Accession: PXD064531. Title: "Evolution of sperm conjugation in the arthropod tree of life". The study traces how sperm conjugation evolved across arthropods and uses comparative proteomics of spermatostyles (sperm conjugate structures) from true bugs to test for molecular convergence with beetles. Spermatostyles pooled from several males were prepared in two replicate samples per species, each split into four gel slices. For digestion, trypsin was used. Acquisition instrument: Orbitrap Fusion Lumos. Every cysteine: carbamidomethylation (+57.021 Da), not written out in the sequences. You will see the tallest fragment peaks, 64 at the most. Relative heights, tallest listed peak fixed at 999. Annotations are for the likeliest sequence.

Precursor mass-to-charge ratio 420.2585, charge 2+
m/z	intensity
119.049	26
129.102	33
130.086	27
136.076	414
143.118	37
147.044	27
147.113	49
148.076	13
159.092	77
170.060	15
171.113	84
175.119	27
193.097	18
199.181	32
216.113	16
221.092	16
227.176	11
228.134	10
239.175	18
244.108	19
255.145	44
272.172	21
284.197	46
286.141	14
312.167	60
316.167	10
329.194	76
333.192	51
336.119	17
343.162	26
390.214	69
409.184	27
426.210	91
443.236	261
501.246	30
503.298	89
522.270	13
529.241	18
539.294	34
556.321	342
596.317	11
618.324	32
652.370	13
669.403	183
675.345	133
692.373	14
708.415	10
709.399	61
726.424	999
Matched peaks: 175.12 is y1 +R, 272.17 is y2 +P, 329.19 is y3 +G, 443.24 is y4 +N, 556.32 is y5 +L, 669.40 is y6 +L, 726.42 is y7 +G, 171.11 is b2 +IG, 284.20 is b3 +L, 255.15 is y2-NH3, 312.17 is y3-NH3, 426.21 is y4-NH3, 539.29 is y5-NH3, 709.40 is y7-NH3, 143.12 is a2, 199.18 is internal LL-CO, 227.18 is internal LL, 228.13 is internal LN
Candidate: IGLLNGPR
Match confidence: secure
Elemental formula: C37H66N12O10
Cleavages seen: 7 of 7
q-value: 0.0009
Probably mixed in: YGDLGWK (2+, m/z 419.71): 147.11 is y1, 221.09 is b2, 333.19 is y2, 336.12 is b3, 390.21 is y3, 503.30 is y4, 618.32 is y5, 675.35 is y6